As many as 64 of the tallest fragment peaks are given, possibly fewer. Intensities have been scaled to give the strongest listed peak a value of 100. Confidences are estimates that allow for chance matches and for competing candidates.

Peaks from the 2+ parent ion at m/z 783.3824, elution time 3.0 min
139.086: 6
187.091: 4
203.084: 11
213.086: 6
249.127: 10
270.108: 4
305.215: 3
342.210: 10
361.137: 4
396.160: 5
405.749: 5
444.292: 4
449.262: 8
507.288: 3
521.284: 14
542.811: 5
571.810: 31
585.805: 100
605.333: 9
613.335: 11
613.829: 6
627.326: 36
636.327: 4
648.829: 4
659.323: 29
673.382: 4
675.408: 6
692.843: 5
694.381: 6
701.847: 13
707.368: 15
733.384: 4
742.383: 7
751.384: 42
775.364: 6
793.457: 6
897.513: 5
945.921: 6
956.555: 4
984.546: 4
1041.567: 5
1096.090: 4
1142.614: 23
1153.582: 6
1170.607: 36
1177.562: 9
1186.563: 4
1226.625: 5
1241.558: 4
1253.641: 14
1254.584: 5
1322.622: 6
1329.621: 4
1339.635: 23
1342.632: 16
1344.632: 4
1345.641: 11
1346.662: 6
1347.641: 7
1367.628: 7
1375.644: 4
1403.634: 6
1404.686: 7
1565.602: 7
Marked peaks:
- 249.13: y2 +MV
- 396.16: y3 +M(ox)
- 897.51: b5
- 449.26: b5 2+
- 984.55: b6 +S
- 1041.57: b7 +G
- 521.28: b7 2+
- 1170.61: b8 +E
- 585.81: b8 2+
- 659.32: b9 2+ +M(ox)
- 694.38: b3-NH3
- 793.46: b4-NH3
- 1153.58: b8-NH3
- 1253.64: b9-CH4SO
- 956.56: a6
- 1142.61: a8
- 751.38: parent-CH4SO 2+
- 361.14: int(SSGE)
- 305.22: tag ion
Rank 1: (tmtpro)-RSYVSSGEM(ox)MV - firm
Mods: a TMTpro tag on the N-terminus and oxidation on M9
Chemical formula: C59[13C]7H109N15[15N]2O22S2
Theoretical neutral mass: 1564.7550 Da
Error: -3.0 ppm
Matched intensity: 47%
Bond coverage: 5 of 10
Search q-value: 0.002
From protein: Glial fibrillary acidic protein (GFAP, P14136)
Protein positions: 12-22
Species: Homo sapiens
Precursor neutral mass: 1564.750 Da
Order not shown by the fragments: R1-S5, M10-V11

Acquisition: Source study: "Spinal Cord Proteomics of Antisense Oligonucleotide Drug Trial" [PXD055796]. Derived from Homo sapiens. Proteolysis was carried out with trypsin. Instrument used: Orbitrap Astral. Fragmentation used: HCD.